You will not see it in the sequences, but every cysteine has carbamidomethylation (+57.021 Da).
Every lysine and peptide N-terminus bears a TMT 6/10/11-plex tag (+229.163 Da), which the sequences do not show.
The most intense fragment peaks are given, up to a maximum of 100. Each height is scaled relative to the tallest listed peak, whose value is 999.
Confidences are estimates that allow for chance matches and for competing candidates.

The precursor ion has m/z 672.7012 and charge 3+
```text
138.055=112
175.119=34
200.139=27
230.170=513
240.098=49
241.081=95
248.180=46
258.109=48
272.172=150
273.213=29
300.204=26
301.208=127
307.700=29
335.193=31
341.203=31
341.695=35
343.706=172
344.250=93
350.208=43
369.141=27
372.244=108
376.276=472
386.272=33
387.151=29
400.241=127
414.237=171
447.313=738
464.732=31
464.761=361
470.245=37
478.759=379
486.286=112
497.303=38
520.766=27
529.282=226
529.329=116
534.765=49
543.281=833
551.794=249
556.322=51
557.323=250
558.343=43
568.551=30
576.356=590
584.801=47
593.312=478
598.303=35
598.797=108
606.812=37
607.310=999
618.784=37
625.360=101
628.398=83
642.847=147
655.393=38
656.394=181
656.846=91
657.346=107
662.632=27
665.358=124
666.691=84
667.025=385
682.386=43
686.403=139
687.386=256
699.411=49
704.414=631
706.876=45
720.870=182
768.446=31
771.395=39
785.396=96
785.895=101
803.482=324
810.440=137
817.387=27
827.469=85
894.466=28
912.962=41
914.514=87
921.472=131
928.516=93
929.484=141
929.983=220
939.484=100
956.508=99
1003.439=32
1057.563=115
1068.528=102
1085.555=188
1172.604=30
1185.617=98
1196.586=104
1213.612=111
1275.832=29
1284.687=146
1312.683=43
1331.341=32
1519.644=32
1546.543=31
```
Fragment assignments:
376.276 y1 +K
447.313 y2 +A
576.356 y3 +E
704.414 y4 +Q
803.482 y5 +V
386.272 b1 +R
699.411 b4 +QQG
350.208 b4++
827.469 b5 +Q
414.237 b5++
956.508 b6 +E
478.759 b6++
1085.555 b7 +E
543.281 b7++
1213.612 b8 +Q
607.310 b8++
1312.683 b9 +V
656.846 b9++
720.870 b10++ +Q
785.396 b11++ +E
558.343 y3-H2O
686.403 y4-H2O
687.386 y4-NH3
343.706 y4-H2O++
914.514 y6-NH3
1172.604 y8-NH3
497.303 b2-NH3
625.360 b3-NH3
682.386 b4-NH3
341.203 b4-H2O++
341.695 b4-NH3++
810.440 b5-NH3
939.484 b6-NH3
470.245 b6-NH3++
1068.528 b7-NH3
534.765 b7-NH3++
1196.586 b8-NH3
598.303 b8-H2O++
598.797 b8-NH3++
928.516 a6
1057.563 a7
1185.617 a8
1284.687 a9
666.691 parent-H2O+++
667.025 parent-NH3+++
240.098 QE-H2O internal
258.109 QE internal
369.141 QEE-H2O internal
387.151 QEE internal
230.170 tag ion
657.346 b9++ 13C
785.895 b11++ 13C
Leading candidate: RQQGQEEQVQEAK
Reliability: secure
PTMs: only the fixed ones | Molecular formula: C78[13C]8H144N24[15N]2O29 | Calculated monoisotopic mass: 2015.0802 Da | Error: +0.8 ppm | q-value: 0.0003 | Protein: Ankyrin-1 (ANK1, P16157) | Precursor neutral mass: 2015.082 Da | Stretches of unproven order: Q2-G4

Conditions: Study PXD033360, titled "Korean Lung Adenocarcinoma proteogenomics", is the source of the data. The biological material was derived from Homo sapiens. Experimental condition: material: lung tissue; clinical group: never-smoker lung adenocarcinoma without EGFR or ALK alteration; extract: tryptic peptides, high-pH reversed-phase fraction, global proteome; fraction: 15. Proteolysis was carried out with trypsin. Spectra were acquired by HCD fragmentation; the instrument was Q Exactive.